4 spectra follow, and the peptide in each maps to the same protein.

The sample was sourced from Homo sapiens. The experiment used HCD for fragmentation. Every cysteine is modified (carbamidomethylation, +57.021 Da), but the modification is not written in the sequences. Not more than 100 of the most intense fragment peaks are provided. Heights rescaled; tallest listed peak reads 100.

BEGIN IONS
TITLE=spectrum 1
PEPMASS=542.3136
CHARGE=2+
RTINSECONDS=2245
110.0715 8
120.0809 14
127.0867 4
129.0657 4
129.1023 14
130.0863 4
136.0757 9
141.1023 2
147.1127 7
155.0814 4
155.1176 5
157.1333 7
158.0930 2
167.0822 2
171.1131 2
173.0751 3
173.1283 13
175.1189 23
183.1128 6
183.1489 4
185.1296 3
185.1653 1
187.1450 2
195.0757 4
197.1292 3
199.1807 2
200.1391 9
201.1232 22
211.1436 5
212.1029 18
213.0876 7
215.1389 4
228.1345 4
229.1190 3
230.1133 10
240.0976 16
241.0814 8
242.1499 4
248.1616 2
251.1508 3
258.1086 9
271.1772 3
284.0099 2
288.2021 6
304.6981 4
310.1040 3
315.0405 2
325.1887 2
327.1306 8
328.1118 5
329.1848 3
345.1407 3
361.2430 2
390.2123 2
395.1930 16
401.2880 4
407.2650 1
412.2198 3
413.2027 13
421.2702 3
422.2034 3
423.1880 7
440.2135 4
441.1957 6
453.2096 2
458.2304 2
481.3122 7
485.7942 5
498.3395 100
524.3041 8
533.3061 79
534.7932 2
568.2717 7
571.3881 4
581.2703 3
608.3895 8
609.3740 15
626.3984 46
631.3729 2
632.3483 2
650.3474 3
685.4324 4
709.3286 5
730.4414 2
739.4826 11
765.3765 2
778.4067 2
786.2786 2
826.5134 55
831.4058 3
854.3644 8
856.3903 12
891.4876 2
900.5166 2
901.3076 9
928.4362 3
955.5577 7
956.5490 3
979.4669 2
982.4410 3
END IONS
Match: QESIQPLLR (almost certain, 99%)
Labelled peaks: 158.0930 (y1-NH3) | 173.1283 (internal-SI-CO) | 175.1189 (y1) | 183.1128 (internal-SI-H2O) | 183.1489 (internal-PL-CO) | 201.1232 (internal-SI) | 211.1436 (internal-PL) | 230.1133 (a2) | 240.0976 (b2-H2O) | 241.0814 (b2-NH3) | 242.1499 (internal-IQ) | 258.1086 (b2) | 271.1772 (y2-NH3) | 288.2021 (y2) | 327.1306 (b3-H2O) | 328.1118 (b3-NH3) | 329.1848 (internal-SIQ) | 345.1407 (b3) | 401.2880 (y3) | 440.2135 (b4-H2O) | 441.1957 (b4-NH3) | 481.3122 (y4-NH3) | 498.3395 (y4) | 533.3061 (parent-H2O++) | 568.2717 (b5-H2O) | 609.3740 (y5-NH3) | 626.3984 (y5) | 739.4826 (y6) | 778.4067 (b7-H2O) | 826.5134 (y7) | 891.4876 (b8-H2O) | 955.5577 (y8)

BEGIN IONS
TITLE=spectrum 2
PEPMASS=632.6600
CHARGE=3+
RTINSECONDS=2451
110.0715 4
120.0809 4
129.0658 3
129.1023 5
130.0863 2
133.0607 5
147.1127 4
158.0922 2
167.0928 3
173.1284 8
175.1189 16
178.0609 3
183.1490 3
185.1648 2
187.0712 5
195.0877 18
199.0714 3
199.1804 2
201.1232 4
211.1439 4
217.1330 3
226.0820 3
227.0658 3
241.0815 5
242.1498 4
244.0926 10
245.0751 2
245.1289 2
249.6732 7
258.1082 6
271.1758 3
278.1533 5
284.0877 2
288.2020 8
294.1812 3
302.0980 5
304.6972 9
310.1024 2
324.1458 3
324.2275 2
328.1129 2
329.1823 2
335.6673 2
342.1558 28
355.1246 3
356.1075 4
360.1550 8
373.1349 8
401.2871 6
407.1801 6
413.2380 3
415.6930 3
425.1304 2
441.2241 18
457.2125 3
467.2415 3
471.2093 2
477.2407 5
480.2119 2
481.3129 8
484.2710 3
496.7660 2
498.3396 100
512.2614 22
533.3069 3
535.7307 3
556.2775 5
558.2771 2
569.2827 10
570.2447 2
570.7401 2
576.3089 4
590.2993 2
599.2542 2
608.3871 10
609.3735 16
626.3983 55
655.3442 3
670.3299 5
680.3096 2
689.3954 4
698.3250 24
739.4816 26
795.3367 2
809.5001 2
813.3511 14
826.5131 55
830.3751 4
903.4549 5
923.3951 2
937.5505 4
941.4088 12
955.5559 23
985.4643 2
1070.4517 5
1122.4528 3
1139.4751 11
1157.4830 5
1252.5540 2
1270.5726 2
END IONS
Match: GHFVAGEDQESIQPLLR (almost certain, 99%)
Labelled peaks: 110.0715 (imm(H)) | 120.0809 (imm(F)) | 129.0658 (internal-AG) | 158.0922 (y1-NH3) | 167.0928 (a2) | 173.1284 (internal-SI-CO) | 175.1189 (y1) | 183.1490 (internal-PL-CO) | 187.0712 (internal-GE) | 195.0877 (b2) | 201.1232 (internal-SI) | 211.1439 (internal-PL) | 227.0658 (internal-ED-H2O) | 242.1498 (internal-IQ) | 244.0926 (internal-DQ) | 245.0751 (internal-ED) | 249.6732 (y4++) | 258.1082 (internal-QE) | 271.1758 (y2-NH3) | 284.0877 (internal-GED-H2O) | 288.2020 (y2) | 302.0980 (internal-GED) | 324.1458 (b3-H2O) | 324.2275 (internal-PLL) | 329.1823 (internal-SIQ) | 342.1558 (b3) | 355.1246 (internal-EDQ-H2O) | 373.1349 (internal-EDQ) | 401.2871 (y3) | 407.1801 (b8++) | 441.2241 (b4) | 471.2093 (b9++) | 481.3129 (y4-NH3) | 498.3396 (y4) | 512.2614 (b5) | 533.3069 (y9-H2O++) | 535.7307 (b10++) | 569.2827 (b6) | 570.2447 (b11-H2O++) | 609.3735 (y5-NH3) | 626.3983 (y5) | 655.3442 (y11-H2O++) | 670.3299 (a7) | 680.3096 (b7-H2O) | 698.3250 (b7) | 739.4816 (y6) | 795.3367 (b8-H2O) | 813.3511 (b8) | 826.5131 (y7) | 923.3951 (b9-H2O) | 937.5505 (y8-H2O) | 941.4088 (b9) | 955.5559 (y8) | 1070.4517 (b10) | 1139.4751 (b11-H2O) | 1157.4830 (b11) | 1252.5540 (b12-H2O) | 1270.5726 (b12)

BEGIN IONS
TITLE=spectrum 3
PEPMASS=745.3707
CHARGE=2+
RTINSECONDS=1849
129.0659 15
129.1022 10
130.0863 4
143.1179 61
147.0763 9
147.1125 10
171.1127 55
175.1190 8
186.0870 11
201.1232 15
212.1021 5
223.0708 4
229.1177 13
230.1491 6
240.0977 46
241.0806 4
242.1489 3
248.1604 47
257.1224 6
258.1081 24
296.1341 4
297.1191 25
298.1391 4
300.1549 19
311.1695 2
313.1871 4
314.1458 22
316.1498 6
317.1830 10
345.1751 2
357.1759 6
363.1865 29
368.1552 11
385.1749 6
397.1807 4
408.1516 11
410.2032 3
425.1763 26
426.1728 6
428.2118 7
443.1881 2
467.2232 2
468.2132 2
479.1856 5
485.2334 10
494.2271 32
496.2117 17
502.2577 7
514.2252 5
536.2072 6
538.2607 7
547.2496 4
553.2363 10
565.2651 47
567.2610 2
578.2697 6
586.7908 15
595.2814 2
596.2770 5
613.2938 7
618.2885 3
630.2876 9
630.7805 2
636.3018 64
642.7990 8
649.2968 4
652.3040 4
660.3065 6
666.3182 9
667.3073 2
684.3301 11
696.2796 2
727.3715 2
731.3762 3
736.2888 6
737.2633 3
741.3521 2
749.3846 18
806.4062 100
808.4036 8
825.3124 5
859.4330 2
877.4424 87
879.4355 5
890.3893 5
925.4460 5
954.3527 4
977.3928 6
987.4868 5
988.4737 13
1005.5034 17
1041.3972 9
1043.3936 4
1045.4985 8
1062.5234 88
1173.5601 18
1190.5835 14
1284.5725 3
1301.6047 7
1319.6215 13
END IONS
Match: AVEQGQAGLAAMDTK (almost certain, 99%)
Labelled peaks: 129.0659 (internal-AG) | 129.1022 (y1-H2O) | 130.0863 (y1-NH3) | 143.1179 (a2) | 147.1125 (y1) | 171.1127 (b2) | 186.0870 (internal-QG) | 201.1232 (internal-VE-CO) | 229.1177 (internal-VE) | 230.1491 (y2-H2O) | 240.0977 (internal-EQ-H2O) | 242.1489 (internal-AGL) | 248.1604 (y2) | 257.1224 (internal-GQA) | 258.1081 (internal-EQ) | 300.1549 (b3) | 313.1871 (internal-AGLA) | 314.1458 (internal-QGQ) | 345.1751 (y3-H2O) | 357.1759 (internal-VEQ) | 363.1865 (y3) | 410.2032 (b4-H2O) | 428.2118 (b4) | 443.1881 (internal-EQGQ) | 467.2232 (b5-H2O) | 468.2132 (b5-NH3) | 485.2334 (b5) | 494.2271 (y4) | 547.2496 (y5-H2O) | 565.2651 (y5) | 586.7908 (y12-H2O++) | 595.2814 (b6-H2O) | 613.2938 (b6) | 618.2885 (y6-H2O) | 636.3018 (y6) | 666.3182 (b7-H2O) | 667.3073 (b7-NH3) | 684.3301 (b7) | 731.3762 (y7-H2O) | 741.3521 (b8) | 749.3846 (y7) | 806.4062 (y8) | 859.4330 (y9-H2O) | 877.4424 (y9) | 987.4868 (y10-H2O) | 988.4737 (y10-NH3) | 1005.5034 (y10) | 1045.4985 (y11-NH3) | 1062.5234 (y11) | 1173.5601 (y12-NH3) | 1190.5835 (y12) | 1301.6047 (y13-H2O) | 1319.6215 (y13)

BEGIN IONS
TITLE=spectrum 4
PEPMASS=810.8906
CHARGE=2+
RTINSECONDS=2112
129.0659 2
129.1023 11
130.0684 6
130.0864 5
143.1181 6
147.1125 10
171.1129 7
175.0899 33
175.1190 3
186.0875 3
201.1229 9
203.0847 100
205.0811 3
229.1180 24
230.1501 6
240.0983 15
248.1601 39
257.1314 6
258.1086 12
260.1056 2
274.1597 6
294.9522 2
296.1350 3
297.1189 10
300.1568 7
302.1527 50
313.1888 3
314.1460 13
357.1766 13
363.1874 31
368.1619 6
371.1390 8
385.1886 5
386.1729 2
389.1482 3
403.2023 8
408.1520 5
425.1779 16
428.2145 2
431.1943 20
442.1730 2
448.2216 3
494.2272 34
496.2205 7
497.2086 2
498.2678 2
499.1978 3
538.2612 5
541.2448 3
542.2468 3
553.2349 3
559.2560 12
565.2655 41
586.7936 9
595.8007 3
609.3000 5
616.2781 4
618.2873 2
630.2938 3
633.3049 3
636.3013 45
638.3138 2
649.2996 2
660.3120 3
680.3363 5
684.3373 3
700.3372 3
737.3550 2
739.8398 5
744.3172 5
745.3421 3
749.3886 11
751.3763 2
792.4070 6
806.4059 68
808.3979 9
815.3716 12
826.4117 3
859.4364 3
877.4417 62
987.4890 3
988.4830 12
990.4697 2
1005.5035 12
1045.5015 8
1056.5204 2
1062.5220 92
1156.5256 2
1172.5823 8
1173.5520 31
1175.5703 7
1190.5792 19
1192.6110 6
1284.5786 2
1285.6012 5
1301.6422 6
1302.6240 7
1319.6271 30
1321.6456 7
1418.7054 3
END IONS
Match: MAVEQGQAGLAAMDTK (almost certain, 99%)
Labelled peaks: 129.0659 (internal-AG) | 129.1023 (y1-H2O) | 130.0864 (y1-NH3) | 143.1181 (internal-AV-CO) | 147.1125 (y1) | 171.1129 (internal-AV) | 175.0899 (a2) | 186.0875 (internal-QG) | 201.1229 (internal-VE-CO) | 203.0847 (b2) | 229.1180 (internal-VE) | 230.1501 (y2-H2O) | 240.0983 (internal-EQ-H2O) | 248.1601 (y2) | 258.1086 (internal-EQ) | 274.1597 (a3) | 300.1568 (internal-AVE) | 302.1527 (b3) | 313.1888 (internal-AGLA) | 314.1460 (internal-QGQ) | 357.1766 (internal-VEQ) | 363.1874 (y3) | 389.1482 (internal-AAMD) | 403.2023 (a4) | 428.2145 (internal-AVEQ) | 431.1943 (b4) | 494.2272 (y4) | 541.2448 (b5-H2O) | 559.2560 (b5) | 565.2655 (y5) | 586.7936 (y12-H2O++) | 595.8007 (y12++) | 616.2781 (b6) | 618.2873 (y6-H2O) | 636.3013 (y6) | 660.3120 (y13++) | 749.3886 (y7) | 806.4059 (y8) | 815.3716 (b8) | 859.4364 (y9-H2O) | 877.4417 (y9) | 987.4890 (y10-H2O) | 988.4830 (y10-NH3) | 1005.5035 (y10) | 1045.5015 (y11-NH3) | 1056.5204 (b11) | 1062.5220 (y11) | 1172.5823 (y12-H2O) | 1173.5520 (y12-NH3) | 1190.5792 (y12) | 1319.6271 (y13) | 1418.7054 (y14)

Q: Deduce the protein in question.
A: Proline dehydrogenase 1, mitochondrial (PRODH, O43272).

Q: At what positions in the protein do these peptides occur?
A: GHFVAGEDQESIQPLLR (115-131), QESIQPLLR (123-131), MAVEQGQAGLAAMDTK (261-276), AVEQGQAGLAAMDTK (262-276).

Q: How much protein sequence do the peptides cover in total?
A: Out of 600 residues, 33; that is 6%.